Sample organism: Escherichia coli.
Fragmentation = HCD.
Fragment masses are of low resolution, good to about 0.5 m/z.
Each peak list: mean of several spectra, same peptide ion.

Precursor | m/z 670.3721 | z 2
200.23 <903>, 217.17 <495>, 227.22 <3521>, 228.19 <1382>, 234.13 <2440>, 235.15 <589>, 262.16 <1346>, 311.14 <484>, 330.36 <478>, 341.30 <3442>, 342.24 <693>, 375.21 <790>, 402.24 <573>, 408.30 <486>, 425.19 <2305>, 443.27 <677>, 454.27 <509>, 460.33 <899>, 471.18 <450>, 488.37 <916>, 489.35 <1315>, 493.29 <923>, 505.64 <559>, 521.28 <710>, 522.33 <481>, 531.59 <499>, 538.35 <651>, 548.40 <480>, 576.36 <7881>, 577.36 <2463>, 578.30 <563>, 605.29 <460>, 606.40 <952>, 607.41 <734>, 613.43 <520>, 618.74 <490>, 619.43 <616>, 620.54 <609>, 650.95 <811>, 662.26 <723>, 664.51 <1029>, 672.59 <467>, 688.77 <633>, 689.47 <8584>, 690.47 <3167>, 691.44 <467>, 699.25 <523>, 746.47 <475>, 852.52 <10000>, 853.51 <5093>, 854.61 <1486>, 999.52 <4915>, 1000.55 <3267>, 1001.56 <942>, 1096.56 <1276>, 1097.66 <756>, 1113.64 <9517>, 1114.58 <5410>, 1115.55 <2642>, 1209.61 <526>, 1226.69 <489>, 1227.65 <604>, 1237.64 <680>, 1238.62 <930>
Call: LLNFYISSNLR
Certainty: very strong
Chemical formula: C62H98N16O17
Backbone bonds with an ion: 8 of 10
Species: Escherichia coli
Fragment matches:
y7	852.52
y9	1113.64
y6	689.47
y5	576.36
y9 iso1	1114.58
y7 iso1	853.51
y8	999.52
b2	227.22
b3	341.30
y8 iso1	1000.55
y6 iso1	690.47
y5 iso1	577.36
y4	489.35
y9-NH3	1096.56
b4	488.37
a4	460.33
y9-NH3 iso1	1097.66
y3	402.24
y10-NH3	1209.61
y10	1226.69
b6-H2O	746.47